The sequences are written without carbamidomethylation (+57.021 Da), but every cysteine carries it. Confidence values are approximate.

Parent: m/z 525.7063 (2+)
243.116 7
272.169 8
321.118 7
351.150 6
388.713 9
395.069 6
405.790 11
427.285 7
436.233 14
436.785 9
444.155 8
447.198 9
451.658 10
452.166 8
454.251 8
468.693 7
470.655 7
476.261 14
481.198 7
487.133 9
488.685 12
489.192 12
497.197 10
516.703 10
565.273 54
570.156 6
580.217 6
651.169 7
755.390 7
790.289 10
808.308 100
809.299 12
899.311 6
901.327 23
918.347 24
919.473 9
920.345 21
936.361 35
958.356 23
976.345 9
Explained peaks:
436.233,y3
565.273,y4
808.308,y5
936.361,y6
468.693,y6++
497.197,y7++
790.289,y5-H2O
918.347,y6-H2O
976.345,y7-NH3
488.685,y7-NH3++
516.703,prec-H2O++
Proposed peptide: GGQY(+79.97)ENFR - 0.99
Mass error: +1.2 ppm
Intensity explained: 50%
Backbone bonds with an ion: 5 of 7
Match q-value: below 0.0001
Species: Homo sapiens
Order not fixed by the main ion series: N6-R8

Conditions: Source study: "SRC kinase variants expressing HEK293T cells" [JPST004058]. The sample was sourced from Homo sapiens. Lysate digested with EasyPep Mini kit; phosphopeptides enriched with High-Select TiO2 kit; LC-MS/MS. Recorded for this sample: strain: HEK293T; material: cell lysate; extract: TiO2 phosphopeptide enrichment. Digest: trypsin.